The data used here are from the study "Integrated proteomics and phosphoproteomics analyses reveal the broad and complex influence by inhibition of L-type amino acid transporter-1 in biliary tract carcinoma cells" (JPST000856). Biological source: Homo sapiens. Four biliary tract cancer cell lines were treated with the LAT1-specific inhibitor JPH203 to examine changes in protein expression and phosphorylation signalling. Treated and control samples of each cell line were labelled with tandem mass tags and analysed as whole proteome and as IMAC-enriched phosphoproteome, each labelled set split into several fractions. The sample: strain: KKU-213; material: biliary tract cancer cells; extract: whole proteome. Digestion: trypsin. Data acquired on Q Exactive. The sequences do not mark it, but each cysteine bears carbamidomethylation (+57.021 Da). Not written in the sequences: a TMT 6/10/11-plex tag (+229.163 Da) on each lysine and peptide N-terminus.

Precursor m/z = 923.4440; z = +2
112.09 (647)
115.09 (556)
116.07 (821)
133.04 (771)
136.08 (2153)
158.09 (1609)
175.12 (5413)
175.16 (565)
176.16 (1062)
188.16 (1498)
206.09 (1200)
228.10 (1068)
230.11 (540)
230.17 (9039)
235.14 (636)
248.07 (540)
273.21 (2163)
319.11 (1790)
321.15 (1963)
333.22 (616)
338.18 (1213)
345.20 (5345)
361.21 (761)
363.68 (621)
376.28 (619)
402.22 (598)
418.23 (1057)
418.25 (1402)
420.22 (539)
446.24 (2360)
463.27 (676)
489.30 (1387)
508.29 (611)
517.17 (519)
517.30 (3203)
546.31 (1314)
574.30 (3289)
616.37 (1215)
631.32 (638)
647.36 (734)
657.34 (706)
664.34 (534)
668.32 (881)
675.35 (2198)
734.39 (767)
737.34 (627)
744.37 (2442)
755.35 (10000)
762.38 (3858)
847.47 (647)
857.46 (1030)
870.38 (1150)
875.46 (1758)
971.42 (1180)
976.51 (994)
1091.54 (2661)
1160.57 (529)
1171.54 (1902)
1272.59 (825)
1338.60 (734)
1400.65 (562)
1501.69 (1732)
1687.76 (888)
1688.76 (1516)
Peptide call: DTQTSITDSCAVYR 0.99
PTMs: only the fixed ones
Chemical formula: C73[13C]4H125N20[15N]O29S
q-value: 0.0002
Source protein: Signal recognition particle receptor subunit beta (SRPRB, Q9Y5M8)
Precursor neutral mass: 1844.873 Da
Fragment matches: 175.12 [y(1)]; 338.18 [y(2)]; 508.29 [y(4)]; 668.32 [y(5)]; 755.35 [y(6)]; 870.38 [y(7)]; 971.42 [y(8)]; 1171.54 [y(10)]; 1272.59 [y(11)]; 1400.65 [y(12)]; 1501.69 [y(13)]; 345.20 [b(1)]; 446.24 [b(2)]; 574.30 [b(3)]; 675.35 [b(4)]; 762.38 [b(5)]; 875.46 [b(6)]; 976.51 [b(7)]; 1091.54 [b(8)]; 1338.60 [b(10)]; 158.09 [y(1)-NH3]; 321.15 [y(2)-NH3]; 420.22 [y(3)-NH3]; 737.34 [y(6)-H2O]; 657.34 [b(4)-H2O]; 744.37 [b(5)-H2O]; 857.46 [b(6)-H2O]; 1160.57 [b(9)-H2O]; 418.25 [a(2)]; 546.31 [a(3)]; 647.36 [a(4)]; 734.39 [a(5)]; 847.47 [a(6)]; 230.11 [int. TQ]; 248.07 [int. SC]; 319.11 [int. SCA]; 112.09 [immonium R-NH3]; 133.04 [immonium C(cam)]; 136.08 [immonium Y]; 230.17 [tag ion]